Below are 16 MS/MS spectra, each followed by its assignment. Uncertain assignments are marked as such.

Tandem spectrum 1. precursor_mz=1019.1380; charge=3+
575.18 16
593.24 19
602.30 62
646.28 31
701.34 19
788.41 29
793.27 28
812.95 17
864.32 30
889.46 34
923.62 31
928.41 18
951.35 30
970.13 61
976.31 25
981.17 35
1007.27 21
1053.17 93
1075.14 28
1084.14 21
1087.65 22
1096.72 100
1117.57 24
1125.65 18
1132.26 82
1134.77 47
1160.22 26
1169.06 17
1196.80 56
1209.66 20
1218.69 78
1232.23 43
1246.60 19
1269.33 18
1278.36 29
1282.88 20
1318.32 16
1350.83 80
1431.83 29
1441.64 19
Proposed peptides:
  (ac)-SGSM(ox)ATAEASGSDGK(tmt)GQEVETSVTYYR | near certain, 99%
Mods: acetylation on the N-terminus, oxidation on M4 and a TMT 6/10/11-plex tag on K15; Theoretical neutral mass: 3054.3927 Da; Share of listed intensity explained: 95%; Organism: Homo sapiens; Measured neutral mass: 3054.392 Da; Order not shown by the fragments: G2-S3, G11-S12, G14-K15, G16-Q17, V19-E20
Explained peaks:
575.18,b6-H2O
593.24,b6
602.30,y4
646.28,b7-H2O
701.34,y5
788.41,y6
793.27,b8
812.95,b15++
864.32,b9
889.46,y7
923.62,y14++
928.41,y24+++
951.35,b10
970.13,b18++
976.31,y26+++
981.17,y15++
1053.17,y17++
1075.14,b20-H2O++
1084.14,b20++
1087.65,y18-H2O++
1096.72,y18++
1117.57,y9
1125.65,b21-H2O++
1132.26,y19++
1134.77,b21++
1169.06,b22-H2O++
1196.80,y20++
1218.69,b23-H2O++
1232.23,y21++
1246.60,y10
1269.33,b24-H2O++
1278.36,b24++
1282.88,y22++
1318.32,y23++
1350.83,b25-H2O++
1431.83,y12
1441.64,b26++

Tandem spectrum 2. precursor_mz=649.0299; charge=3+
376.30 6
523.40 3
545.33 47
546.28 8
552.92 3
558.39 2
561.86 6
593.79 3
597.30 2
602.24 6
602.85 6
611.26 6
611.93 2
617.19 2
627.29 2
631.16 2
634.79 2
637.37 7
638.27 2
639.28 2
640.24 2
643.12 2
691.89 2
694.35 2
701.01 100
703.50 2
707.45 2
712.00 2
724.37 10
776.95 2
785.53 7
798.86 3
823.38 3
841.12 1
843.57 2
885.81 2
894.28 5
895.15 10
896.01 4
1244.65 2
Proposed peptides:
  (tmt)-AGTVSPGK(tmt)EDPVSSR | near certain, 98%
Mods: a TMT 6/10/11-plex tag on the N-terminus and a TMT 6/10/11-plex tag on K8; Theoretical neutral mass: 1944.0682 Da; Share of listed intensity explained: 66%; Organism: Homo sapiens; Measured neutral mass: 1944.068 Da; Order not shown by the fragments: A1-V4, S5-P6, G7-D10, P11-V12, S13-R15
Explained peaks:
545.33,y5
546.28,y5 isotope
558.39,b4
602.24,y9++
694.35,y11++
701.01,b10++
724.37,b6-H2O
785.53,y13-H2O++
798.86,b12++

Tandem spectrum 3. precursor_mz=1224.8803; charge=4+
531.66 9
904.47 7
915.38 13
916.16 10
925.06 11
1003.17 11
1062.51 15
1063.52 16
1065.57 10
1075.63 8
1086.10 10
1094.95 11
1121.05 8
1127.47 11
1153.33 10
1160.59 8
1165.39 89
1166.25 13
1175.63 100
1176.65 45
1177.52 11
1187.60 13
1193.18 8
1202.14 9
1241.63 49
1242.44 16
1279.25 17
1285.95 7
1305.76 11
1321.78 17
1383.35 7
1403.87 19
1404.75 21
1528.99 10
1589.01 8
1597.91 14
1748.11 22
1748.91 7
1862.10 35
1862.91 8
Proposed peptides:
  (tmt)-ELENAEFIPMPDSPSPLSAAFSESEK(tmt)DTLPYEELQGLK(tmt) | very likely, 90%
Mods: a TMT 6/10/11-plex tag on the N-terminus, a TMT 6/10/11-plex tag on K26 and a TMT 6/10/11-plex tag on K38; Theoretical neutral mass: 4895.4923 Da; Share of listed intensity explained: 61%; Organism: Homo sapiens; Measured neutral mass: 4895.492 Da; Order not shown by the fragments: E1-E6, P9-M10, P11-D12, P14-A19, A20-L29, P30-K38
Explained peaks:
915.38,b6
1062.51,b7
1065.57,y25+++
1094.95,y26+++
1165.39,y28+++
1175.63,b8
1176.65,b8 isotope
1241.63,y30+++
1279.25,y31+++
1305.76,y9
1321.78,y19++
1403.87,b10
1404.75,b10 isotope
1589.01,y25-H2O++
1597.91,y25++

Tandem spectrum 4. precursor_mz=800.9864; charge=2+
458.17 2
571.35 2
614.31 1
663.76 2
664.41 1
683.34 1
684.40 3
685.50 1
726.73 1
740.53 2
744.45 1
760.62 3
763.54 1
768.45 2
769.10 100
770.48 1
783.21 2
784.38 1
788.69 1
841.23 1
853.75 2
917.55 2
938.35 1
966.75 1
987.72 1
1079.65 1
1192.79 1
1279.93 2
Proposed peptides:
  (tmt)-DLLILQQLLM(ox)R | very likely, 90%
Mods: a TMT 6/10/11-plex tag on the N-terminus and oxidation on M10; Theoretical neutral mass: 1599.9585 Da; Share of listed intensity explained: 5%; Organism: Homo sapiens; Measured neutral mass: 1599.958 Da; Order not shown by the fragments: D1-L2, L5-R11
Explained peaks:
458.17,b2
684.40,b4
685.50,b4 isotope

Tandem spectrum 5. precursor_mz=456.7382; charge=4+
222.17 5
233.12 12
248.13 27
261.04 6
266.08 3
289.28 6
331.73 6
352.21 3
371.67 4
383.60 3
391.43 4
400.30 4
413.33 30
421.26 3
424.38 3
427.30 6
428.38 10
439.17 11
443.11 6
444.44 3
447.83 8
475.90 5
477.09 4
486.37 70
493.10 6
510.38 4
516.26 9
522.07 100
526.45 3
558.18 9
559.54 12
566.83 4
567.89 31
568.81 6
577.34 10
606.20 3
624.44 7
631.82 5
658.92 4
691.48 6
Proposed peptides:
  (tmt)-FLSLYGDQIDMHR | near certain, 99%
Mods: a TMT 6/10/11-plex tag on the N-terminus; Theoretical neutral mass: 1822.9239 Da; Share of listed intensity explained: 30%; Organism: Homo sapiens; Measured neutral mass: 1822.924 Da; Order not shown by the fragments: F1-S3, G6-D7, Q8-I9, M11-R13
Explained peaks:
400.30,y6++
443.11,y3
486.37,y8++
558.18,y4
567.89,y9++
577.34,b3 or b8++
624.44,y10++

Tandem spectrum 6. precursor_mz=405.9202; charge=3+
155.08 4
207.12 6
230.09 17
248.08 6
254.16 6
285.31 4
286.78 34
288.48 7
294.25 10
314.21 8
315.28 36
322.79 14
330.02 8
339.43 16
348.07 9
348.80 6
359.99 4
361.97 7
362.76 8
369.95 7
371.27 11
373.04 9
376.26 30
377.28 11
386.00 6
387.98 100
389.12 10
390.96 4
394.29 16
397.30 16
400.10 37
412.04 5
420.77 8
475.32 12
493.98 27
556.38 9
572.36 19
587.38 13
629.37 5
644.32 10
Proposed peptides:
  (tmt)-QASQPVK(tmt) | very likely, 90%
Mods: a TMT 6/10/11-plex tag on the N-terminus and a TMT 6/10/11-plex tag on K7; Theoretical neutral mass: 1214.7389 Da; Share of listed intensity explained: 33%; Organism: Homo sapiens; Measured neutral mass: 1214.739 Da; Order not shown by the fragments: Q1-A2, S3-Q4
Explained peaks:
286.78,y3++
322.79,b4++
371.27,b5++
376.26,y1
394.29,y5++
400.10,precursor-H2O+++
420.77,b6++ or y6-H2O++
475.32,y2
572.36,y3
644.32,b4

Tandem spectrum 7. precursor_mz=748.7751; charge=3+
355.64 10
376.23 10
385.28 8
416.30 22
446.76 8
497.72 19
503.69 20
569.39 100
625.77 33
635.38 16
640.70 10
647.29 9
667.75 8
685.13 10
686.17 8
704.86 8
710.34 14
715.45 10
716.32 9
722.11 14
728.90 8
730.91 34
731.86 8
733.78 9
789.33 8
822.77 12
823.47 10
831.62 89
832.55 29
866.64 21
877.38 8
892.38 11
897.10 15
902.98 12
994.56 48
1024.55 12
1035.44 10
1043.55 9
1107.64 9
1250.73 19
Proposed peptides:
  (tmt)-AFVYLSNLLYPVPLIHR | near certain, 99%
Mods: a TMT 6/10/11-plex tag on the N-terminus; Theoretical neutral mass: 2243.3033 Da; Share of listed intensity explained: 60%; Organism: Homo sapiens; Measured neutral mass: 2243.303 Da; Order not shown by the fragments: A1-Y4, P11-V12, P13-H16
Explained peaks:
416.30,y7++
497.72,y8++
569.39,b8++
625.77,b9++
635.38,y5
667.75,y11++
710.34,b4
823.47,b5
831.62,y7
832.55,y7 isotope
994.56,y8
1024.55,b7
1035.44,b16++
1107.64,y9
1250.73,b9

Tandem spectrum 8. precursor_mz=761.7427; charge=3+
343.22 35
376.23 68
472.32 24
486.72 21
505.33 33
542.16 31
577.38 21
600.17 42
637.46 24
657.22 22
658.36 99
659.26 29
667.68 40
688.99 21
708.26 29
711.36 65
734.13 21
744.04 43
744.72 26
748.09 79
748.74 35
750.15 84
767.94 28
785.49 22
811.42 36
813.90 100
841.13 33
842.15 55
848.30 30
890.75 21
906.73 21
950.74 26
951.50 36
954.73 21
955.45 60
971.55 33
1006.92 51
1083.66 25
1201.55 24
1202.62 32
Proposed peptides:
  (tmt)-WQQLWETPTLLWEAPR | very likely, 90%
Mods: a TMT 6/10/11-plex tag on the N-terminus; Theoretical neutral mass: 2282.2051 Da; Share of listed intensity explained: 44%; Organism: Homo sapiens; Measured neutral mass: 2282.206 Da; Order not shown by the fragments: W1-L4, E6-T7, P8-L11, P15-R16
Explained peaks:
343.22,y3
472.32,y4
542.16,y9++
657.22,y11++
658.36,y5
659.26,y5 isotope
748.09,b10-H2O++
750.15,y12++
785.49,b4
813.90,b11++
906.73,b12++
971.55,b5
1006.92,b14++
1083.66,b6-NH3
1201.55,b7

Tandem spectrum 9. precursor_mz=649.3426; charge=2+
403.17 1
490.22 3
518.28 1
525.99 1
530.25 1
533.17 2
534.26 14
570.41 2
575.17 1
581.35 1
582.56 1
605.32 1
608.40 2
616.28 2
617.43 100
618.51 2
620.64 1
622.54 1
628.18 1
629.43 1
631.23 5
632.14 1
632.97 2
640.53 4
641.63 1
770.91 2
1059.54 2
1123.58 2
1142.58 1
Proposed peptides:
  (tmt)-AGVLFGM(ox)SDR | very likely, 90%
Mods: a TMT 6/10/11-plex tag on the N-terminus and oxidation on M7; Theoretical neutral mass: 1296.6699 Da; Share of listed intensity explained: 6%; Organism: Homo sapiens; Measured neutral mass: 1296.671 Da; Order not shown by the fragments: A1-L4, F5-R10
Explained peaks:
490.22,y9-H2O++
570.41,b4
640.53,precursor-H2O++

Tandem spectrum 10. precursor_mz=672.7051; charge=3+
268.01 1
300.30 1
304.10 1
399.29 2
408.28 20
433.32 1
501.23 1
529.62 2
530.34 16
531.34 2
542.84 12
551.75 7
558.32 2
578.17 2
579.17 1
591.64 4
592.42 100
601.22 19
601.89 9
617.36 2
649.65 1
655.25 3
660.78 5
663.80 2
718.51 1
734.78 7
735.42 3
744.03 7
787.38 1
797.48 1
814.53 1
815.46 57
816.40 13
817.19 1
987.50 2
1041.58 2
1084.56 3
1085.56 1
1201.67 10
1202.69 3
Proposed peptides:
  (tmt)-ELSGGAEAGTVPTSPGK(tmt) | very likely, 90%
Mods: a TMT 6/10/11-plex tag on the N-terminus and a TMT 6/10/11-plex tag on K17; Theoretical neutral mass: 2015.0941 Da; Share of listed intensity explained: 85%; Measured neutral mass: 2015.093 Da; Order not shown by the fragments: E1-T10, P12-T13, G16-K17
Explained peaks:
408.28,y6++
433.32,y2
530.34,y3
542.84,b10-H2O++
551.75,b10++
592.42,b11-H2O++
601.22,b11++
617.36,y4
655.25,b5-H2O
734.78,b14-H2O++
744.03,b14++
815.46,y6
816.40,y6 isotope
1084.56,b10-H2O
1085.56,b10-H2O isotope
1201.67,b11
1202.69,b11 isotope

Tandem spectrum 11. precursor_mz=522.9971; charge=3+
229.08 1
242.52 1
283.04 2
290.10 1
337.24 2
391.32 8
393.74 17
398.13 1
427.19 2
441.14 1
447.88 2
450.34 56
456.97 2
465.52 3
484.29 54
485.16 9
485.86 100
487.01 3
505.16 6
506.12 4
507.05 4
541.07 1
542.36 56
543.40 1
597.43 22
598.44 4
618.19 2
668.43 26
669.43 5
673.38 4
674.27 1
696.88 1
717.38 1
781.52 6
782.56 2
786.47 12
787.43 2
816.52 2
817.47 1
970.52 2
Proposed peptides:
  (tmt)-ATAEALLALPVLR | very likely, 90%
Mods: a TMT 6/10/11-plex tag on the N-terminus; Theoretical neutral mass: 1565.9708 Da; Share of listed intensity explained: 89%; Organism: Homo sapiens; Measured neutral mass: 1565.969 Da; Order not shown by the fragments: A1-A5, P10-R13
Explained peaks:
337.24,b5++
391.32,y7++
393.74,b6++
450.34,b7++
484.29,y4
485.16,y4 isotope
485.86,b8++
542.36,b9++
597.43,y5
598.44,y5 isotope
668.43,y6
669.43,y6 isotope
673.38,b5
674.27,b5 isotope
781.52,y7
782.56,y7 isotope
786.47,b6
787.43,b6 isotope

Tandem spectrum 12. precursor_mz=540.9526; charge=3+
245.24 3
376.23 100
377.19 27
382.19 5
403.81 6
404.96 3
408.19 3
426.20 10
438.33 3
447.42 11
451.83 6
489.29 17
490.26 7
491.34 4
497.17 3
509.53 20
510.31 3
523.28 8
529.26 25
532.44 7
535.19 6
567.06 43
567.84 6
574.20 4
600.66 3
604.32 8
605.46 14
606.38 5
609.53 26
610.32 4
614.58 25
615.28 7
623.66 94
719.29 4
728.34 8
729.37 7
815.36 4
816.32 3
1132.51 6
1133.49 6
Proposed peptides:
  (ac)-VFSNNDEGLINK(tmt) | likely, 70%
  (ac)-VFSNNDEGLNIK(tmt) | long shot, 15%
Measured neutral mass: 1619.836 Da
Explained peaks, assuming the first:
376.23,b3 or y1
451.83,y6++
509.53,y7++
604.32,b5
614.58,y9-H2O++ or b11-H2O++
623.66,y9++ or b11++
719.29,b6

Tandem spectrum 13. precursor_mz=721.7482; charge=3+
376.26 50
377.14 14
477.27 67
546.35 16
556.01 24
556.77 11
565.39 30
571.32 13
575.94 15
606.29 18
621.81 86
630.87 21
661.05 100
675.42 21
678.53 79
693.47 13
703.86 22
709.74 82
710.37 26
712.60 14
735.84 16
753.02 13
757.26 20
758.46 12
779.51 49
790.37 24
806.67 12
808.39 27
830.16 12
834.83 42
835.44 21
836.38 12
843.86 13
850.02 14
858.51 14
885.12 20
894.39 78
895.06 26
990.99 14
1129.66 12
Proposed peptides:
  (tmt)-DIIWATSLLLDSETK(tmt) | near certain, 99%
Mods: a TMT 6/10/11-plex tag on the N-terminus and a TMT 6/10/11-plex tag on K15; Theoretical neutral mass: 2162.2240 Da; Share of listed intensity explained: 59%; Organism: Homo sapiens; Measured neutral mass: 2162.223 Da; Order not shown by the fragments: D1-I3, A5-L8
Explained peaks:
376.26,y1
377.14,y1 isotope
477.27,y2
565.39,b8++
571.32,b3
606.29,y3
621.81,b9++
675.42,y4-H2O
678.53,b10++
693.47,y4
703.86,y11++
735.84,b11++
757.26,b4
779.51,b12++
790.37,y5-H2O
808.39,y5
834.83,b13-H2O++
843.86,b13++
894.39,b14++
1129.66,b8 or y8-H2O

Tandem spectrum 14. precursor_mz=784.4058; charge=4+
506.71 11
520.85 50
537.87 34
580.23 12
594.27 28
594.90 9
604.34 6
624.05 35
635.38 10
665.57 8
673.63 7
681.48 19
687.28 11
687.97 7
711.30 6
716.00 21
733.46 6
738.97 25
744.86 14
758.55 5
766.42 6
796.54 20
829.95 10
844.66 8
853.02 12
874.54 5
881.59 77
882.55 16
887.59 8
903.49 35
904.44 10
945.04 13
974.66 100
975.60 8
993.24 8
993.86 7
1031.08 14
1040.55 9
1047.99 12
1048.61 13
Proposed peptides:
  (tmt)-EQTTVDHFWGLDDDGDLK(tmt)GGNK(tmt) | near certain, 99%
Mods: a TMT 6/10/11-plex tag on the N-terminus, a TMT 6/10/11-plex tag on K18 and a TMT 6/10/11-plex tag on K22; Theoretical neutral mass: 3133.5925 Da; Share of listed intensity explained: 79%; Organism: Homo sapiens; Measured neutral mass: 3133.594 Da; Order not shown by the fragments: E1-D6, G15-D16, L17-K18, G19-K22
Explained peaks:
520.85,b7++
537.87,y6++
594.27,b8++
604.34,y4
624.05,y8++
681.48,y9++
687.28,b9++
716.00,b10++
738.97,y10++ or y16-H2O+++
744.86,y16+++
796.54,y11++
829.95,b12++
853.02,y12++
881.59,y13++
887.59,b13++
903.49,b6
904.44,b6 isotope
945.04,b14++
974.66,y14++
1031.08,b16++
1040.55,b7
1047.99,y15++

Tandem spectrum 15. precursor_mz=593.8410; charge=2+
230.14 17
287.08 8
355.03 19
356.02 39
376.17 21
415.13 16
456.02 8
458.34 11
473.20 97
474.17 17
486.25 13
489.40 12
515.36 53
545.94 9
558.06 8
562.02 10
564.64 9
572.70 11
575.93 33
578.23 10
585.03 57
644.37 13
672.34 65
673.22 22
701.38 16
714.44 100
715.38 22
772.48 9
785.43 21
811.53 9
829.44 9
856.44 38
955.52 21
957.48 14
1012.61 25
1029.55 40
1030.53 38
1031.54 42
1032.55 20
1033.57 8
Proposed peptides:
  (tmt)-GQAGELAVGR | near certain, 99%
Mods: a TMT 6/10/11-plex tag on the N-terminus; Theoretical neutral mass: 1185.6669 Da; Share of listed intensity explained: 38%; Organism: Homo sapiens; Measured neutral mass: 1185.667 Da; Order not shown by the fragments: none
Explained peaks:
287.08,b1
415.13,b2
458.34,a3
486.25,b3
515.36,y5
585.03,precursor-H2O++
644.37,y6
672.34,b5
673.22,b5 isotope
701.38,y7
772.48,y8
785.43,b6
856.44,b7
955.52,b8
1012.61,b9

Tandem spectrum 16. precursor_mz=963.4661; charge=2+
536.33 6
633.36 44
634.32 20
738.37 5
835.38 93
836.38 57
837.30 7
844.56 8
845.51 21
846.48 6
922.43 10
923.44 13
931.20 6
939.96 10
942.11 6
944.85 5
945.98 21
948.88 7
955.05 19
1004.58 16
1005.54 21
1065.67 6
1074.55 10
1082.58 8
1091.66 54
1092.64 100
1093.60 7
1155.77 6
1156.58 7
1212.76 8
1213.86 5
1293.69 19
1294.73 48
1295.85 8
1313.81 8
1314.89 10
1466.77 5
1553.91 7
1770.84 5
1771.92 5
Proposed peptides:
  (tmt)-GSSGDSDSPGSSSLSLTR | toss-up, 60%
Measured neutral mass: 1924.918 Da
Explained peaks:
633.36,b5
634.32,b5 isotope
835.38,b7
836.38,b7 isotope
922.43,b8
1004.58,y10
1074.55,y11-NH3
1091.66,y11
1293.69,y13

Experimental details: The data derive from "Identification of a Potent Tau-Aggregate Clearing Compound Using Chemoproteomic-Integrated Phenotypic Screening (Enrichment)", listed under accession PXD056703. The analysed material came from Homo sapiens. Live SH-SY5Y cells treated with probe (5 µM) ± competitor (25 µM) 30 min; lysis, CuAAC click to biotin-azide, MeOH/CHCl3 precipitation, reduction/alkylation, streptavidin enrichment, on-bead trypsin digestion, TMT labelling, fractionation; Orbitrap Fusion Lumos. Recorded for this sample: strain: SH-SY5Y; material: cell lysate; extract: streptavidin enrichment of probe-labelled proteins. Digested with trypsin. For these measurements the instrument was Orbitrap Fusion Lumos and fragmentation was done by CID. Fragment m/z values are accurate only to about 0.5.